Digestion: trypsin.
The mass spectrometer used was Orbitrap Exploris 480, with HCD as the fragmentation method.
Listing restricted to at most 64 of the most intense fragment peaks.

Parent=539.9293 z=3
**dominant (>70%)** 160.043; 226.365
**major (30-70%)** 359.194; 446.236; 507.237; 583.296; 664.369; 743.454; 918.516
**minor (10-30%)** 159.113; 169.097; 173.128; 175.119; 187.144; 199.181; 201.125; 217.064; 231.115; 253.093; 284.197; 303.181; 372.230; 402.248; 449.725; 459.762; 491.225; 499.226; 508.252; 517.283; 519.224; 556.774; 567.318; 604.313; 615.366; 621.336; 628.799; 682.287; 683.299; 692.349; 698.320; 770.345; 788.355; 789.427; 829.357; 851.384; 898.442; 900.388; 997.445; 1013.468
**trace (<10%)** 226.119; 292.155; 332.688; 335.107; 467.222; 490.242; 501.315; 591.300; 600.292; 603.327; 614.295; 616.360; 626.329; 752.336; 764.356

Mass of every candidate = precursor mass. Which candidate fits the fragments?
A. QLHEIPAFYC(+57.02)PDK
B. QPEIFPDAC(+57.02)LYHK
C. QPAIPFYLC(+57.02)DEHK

Option A: QLHEIPAFYC(+57.02)PDK. Matches (b and y ions) = 10 for A, 2 for B and 1 for C.

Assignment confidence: 99%
Interpreted peaks: [(359.194, "y3 +PDK"), (519.224, "y4 +C(+57.02)"), (682.287, "y5 +Y"), (829.357, "y6 +F"), (900.388, "y7 +A"), (997.445, "y8 +P"), (499.226, "y8^2+"), (508.252, "b4"), (621.336, "b5 +I"), (789.427, "b7 +PA"), (490.242, "b4-18"), (491.225, "b4-17"), (603.327, "b5-18"), (604.313, "b5-17")]
Likely also present: TLDHFSSLGSVDSLDHPSSR (4+, m/z 540.01): y1 175.119, y4 446.236, b4 467.222, y5 583.296, b5 614.295, y6 698.320, b7 788.355, y8 898.442, y9 1013.468